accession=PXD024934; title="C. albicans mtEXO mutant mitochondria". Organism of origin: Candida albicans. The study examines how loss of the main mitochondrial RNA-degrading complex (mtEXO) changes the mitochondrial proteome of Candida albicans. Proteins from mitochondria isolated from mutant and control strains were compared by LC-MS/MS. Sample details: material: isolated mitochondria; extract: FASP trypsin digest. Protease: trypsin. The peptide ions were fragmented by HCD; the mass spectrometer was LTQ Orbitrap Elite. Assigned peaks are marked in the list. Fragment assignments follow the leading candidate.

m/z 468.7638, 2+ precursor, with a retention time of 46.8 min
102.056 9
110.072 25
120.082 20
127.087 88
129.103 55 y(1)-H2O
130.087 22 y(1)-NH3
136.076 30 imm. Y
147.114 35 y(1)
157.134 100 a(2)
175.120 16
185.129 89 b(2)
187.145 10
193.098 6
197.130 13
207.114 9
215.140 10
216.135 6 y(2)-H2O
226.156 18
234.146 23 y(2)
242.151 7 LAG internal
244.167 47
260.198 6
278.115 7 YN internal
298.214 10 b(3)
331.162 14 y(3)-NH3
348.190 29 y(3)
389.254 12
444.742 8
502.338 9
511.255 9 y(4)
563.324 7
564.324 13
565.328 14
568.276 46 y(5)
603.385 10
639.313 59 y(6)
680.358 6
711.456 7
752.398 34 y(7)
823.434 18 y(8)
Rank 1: LALAGYNSK
How sure: very high, 99%
Other possibilities: -
Modifications: none
Elemental formula: C42H69N11O13
Precursor error: +5.8 ppm
Explained intensity: 62%
Backbone bonds with an ion: 8 of 8
Taxon: Candida albicans
Residues whose order the peaks leave open: none